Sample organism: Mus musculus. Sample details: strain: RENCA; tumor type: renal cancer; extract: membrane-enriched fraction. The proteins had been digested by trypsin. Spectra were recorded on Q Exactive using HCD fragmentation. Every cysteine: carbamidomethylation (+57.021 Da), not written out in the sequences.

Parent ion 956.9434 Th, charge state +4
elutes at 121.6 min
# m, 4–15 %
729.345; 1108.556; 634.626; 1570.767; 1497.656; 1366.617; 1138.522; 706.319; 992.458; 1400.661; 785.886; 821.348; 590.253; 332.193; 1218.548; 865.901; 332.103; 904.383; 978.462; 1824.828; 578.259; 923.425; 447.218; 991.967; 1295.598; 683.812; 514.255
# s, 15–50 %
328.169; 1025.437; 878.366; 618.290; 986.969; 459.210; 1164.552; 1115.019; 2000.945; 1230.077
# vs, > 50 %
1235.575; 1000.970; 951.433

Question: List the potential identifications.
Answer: AFITHSGSHGIYEGICNGVPMVMMPLFGDQMDNAK (confidence 0.99)

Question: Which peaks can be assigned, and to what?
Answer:
328.169: internal-VPM
332.103: internal-CNG
447.218: y4
459.210: internal-PMVM
578.259: y5
590.253: internal-PMVMM
618.290: y11++
634.626: b18+++
683.812: y12++
706.319: y6
729.345: b14++
785.886: b15++
821.348: y7
865.901: b16++
878.366: y8
951.433: b18++
991.967: b19-H2O++
992.458: b19-NH3++
1000.970: b19++
1025.437: y9
1108.556: b11
1115.019: b21++
1138.522: y10
1164.552: b22++
1218.548: y11-NH3
1230.077: b23++
1235.575: y11
1295.598: b24++
1366.617: y12
1400.661: b13
1497.656: y13
1570.767: b15
1824.828: y16
2000.945: b19

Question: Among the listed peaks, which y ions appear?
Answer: y4, y5, y6, y7, y8, y9, y10, y11, y12, y13 and y16.

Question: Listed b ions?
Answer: b11, b13, b14, b15, b16, b18, b19, b21, b22, b23 and b24.